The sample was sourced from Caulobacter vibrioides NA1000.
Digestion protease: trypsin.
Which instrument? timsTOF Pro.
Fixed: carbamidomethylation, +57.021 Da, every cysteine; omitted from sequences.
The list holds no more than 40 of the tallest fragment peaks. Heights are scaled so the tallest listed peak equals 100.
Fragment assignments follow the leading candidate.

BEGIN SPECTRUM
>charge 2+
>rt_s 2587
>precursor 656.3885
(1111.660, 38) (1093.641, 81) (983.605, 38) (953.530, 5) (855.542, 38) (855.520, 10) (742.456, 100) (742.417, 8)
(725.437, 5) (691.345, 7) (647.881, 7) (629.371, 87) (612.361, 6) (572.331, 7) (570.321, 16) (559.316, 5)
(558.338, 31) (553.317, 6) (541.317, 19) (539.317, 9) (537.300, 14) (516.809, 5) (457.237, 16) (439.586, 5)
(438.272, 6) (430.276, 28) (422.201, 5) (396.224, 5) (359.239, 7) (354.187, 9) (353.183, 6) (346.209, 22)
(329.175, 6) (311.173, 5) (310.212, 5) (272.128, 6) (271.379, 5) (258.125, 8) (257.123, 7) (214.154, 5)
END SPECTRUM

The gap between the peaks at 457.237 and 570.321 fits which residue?
Gap: 113.084 | Match: leucine or isoleucine (L/I) | Residue mass: 113.084

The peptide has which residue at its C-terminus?
Arginine (R)

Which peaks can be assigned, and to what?
y(3) +LAR 359.239, y(4) +A 430.276, y(5) +Q 558.338, y(6) +A 629.371, y(7) +L 742.456, y(8) +L 855.542, y(9) +Q 983.605, y(10) +Q 1111.660, b(3) +TVQ 329.175, b(4) +Q 457.237, b(5) +L 570.321, b(9) 953.530, y(5)-NH3 541.317, y(7)-NH3 725.437, b(3)-H2O 311.173, precursor-NH3^2+ 647.881, int(QQ) 257.123

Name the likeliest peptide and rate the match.
TVQQLLAQALAR (prob. 0.99)

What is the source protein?
RpoE-family sigma factor (CCNA_00596, A0A0H3C440), residues 148 to 159.

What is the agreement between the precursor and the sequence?
By calculation the m/z is 656.3908, which means an error of -3.5 ppm.